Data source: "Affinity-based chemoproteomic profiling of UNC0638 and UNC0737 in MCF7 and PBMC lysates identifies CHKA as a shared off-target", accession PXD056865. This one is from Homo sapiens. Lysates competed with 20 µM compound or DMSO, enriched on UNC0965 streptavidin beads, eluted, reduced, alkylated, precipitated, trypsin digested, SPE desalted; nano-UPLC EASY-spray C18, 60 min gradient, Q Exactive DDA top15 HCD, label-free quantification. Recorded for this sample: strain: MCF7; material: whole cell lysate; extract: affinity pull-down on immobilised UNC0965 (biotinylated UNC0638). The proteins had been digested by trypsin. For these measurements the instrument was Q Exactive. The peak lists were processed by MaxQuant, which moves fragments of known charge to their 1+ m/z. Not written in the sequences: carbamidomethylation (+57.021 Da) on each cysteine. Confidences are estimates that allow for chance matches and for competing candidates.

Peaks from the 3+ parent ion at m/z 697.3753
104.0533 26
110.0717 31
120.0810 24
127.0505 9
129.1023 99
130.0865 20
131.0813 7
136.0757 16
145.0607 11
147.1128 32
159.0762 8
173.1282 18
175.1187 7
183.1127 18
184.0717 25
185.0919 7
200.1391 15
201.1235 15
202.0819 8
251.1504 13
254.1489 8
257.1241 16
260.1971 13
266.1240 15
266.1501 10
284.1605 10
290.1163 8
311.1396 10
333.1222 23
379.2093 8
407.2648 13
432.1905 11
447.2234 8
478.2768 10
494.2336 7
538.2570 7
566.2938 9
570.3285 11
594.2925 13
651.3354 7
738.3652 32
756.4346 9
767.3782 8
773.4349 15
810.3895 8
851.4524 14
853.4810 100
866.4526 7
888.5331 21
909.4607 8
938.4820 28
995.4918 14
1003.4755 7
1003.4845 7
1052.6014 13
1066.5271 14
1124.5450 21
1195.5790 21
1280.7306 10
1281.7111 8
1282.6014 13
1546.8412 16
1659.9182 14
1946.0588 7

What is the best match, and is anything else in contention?
(+43.01)-TGMVIHQVEAKPSVYFIK
Confidence: 90%
Other contenders: -

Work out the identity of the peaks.
y7 853.4810
y1-H2O 129.1023
y1 147.1128
immonium H 110.0717
immonium M 104.0533
b2-H2O 184.0717
immonium F 120.0810
b3 333.1222
y1-NH3 130.0865
immonium Y 136.0757
int. HQ 266.1240
int. AK 200.1391
y3 407.2648
int. IH 251.1504
y2 260.1971
int. PSVYF 594.2925
y4 570.3285
b4 432.1905
b1 145.0607
y11 1280.7306
int. YF 311.1396
int. VIHQ 478.2768
int. PSV 284.1605
int. PSV-H2O 266.1501
y6 756.4346
int. IHQ 379.2093
int. PSVY 447.2234
b8 909.4607
b7 810.3895
b2 202.0819
y17 1946.0588
int. HQVE 494.2336
int. PS 185.0919

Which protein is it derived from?
Spindlin-1 (SPIN1, Q9Y657), residues 229 to 246 (shared; other genes: 1).

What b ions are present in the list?
b1, b2, b3, b4, b7 and b8.

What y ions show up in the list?
y1, y2, y3, y4, y6, y7, y11 and y17.

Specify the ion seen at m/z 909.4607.
The annotation at m/z 909.4607 is b8, which stands for the first 8 residues (TGMVIHQV), charge 1+.